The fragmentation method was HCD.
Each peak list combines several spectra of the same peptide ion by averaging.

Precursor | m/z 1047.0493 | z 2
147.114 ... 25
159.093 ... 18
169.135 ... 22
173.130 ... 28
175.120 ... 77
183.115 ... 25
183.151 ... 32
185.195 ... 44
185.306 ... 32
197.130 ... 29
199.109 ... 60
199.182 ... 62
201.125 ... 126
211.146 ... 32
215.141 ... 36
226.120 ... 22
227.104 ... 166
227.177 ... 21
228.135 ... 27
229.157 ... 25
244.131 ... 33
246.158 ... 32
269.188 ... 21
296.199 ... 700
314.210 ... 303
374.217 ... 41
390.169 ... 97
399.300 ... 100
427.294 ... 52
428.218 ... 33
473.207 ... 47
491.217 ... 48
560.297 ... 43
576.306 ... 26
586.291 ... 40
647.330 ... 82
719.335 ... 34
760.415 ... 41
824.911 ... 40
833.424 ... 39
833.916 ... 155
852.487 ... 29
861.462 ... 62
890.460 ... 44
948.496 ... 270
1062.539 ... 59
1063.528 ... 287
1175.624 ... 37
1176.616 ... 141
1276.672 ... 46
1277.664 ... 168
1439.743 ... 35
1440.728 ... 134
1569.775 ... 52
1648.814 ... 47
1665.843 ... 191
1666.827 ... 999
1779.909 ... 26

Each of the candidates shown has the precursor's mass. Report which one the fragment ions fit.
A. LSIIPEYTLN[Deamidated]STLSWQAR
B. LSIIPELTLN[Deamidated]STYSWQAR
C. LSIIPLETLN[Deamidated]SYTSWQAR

A, which is LSIIPEYTLN[Deamidated]STLSWQAR. For the b and y ions, the match counts are 20 for A, 14 for B and 13 for C.

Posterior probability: 0.99
Marked peaks: y(14) (1666.827), b(3)-18 (296.199), b(3) (314.210), y(9) (1063.528), y(8) (948.496), y(11) (1277.664), PE internal (227.104), y(14)^2 (833.916), y(10) (1176.616), y(12) (1440.728), b(2) (201.125), a(4) (399.300), PEY internal (390.169), y(5) (647.330), y(1) (175.120), y(7) (861.462), II-28 internal (199.182), PE-28 internal (199.109), b(4) (427.294), y(13) (1569.775), PEYT internal (491.217), y(14)-18 (1648.814), y(15)^2 (890.460), y(4) (560.297), y(3) (374.217), y(6) (760.415), y(14)-18^2 (824.911), TL internal (215.141), PEYTLN[Deamidated] internal (719.335), y(2) (246.158), IP-28 internal (183.151), IP internal (211.146), TL-18 internal (197.130), a(2) (173.130), y(15) (1779.909), b(2)-18 (183.115), II internal (227.177), Imm-W (159.093)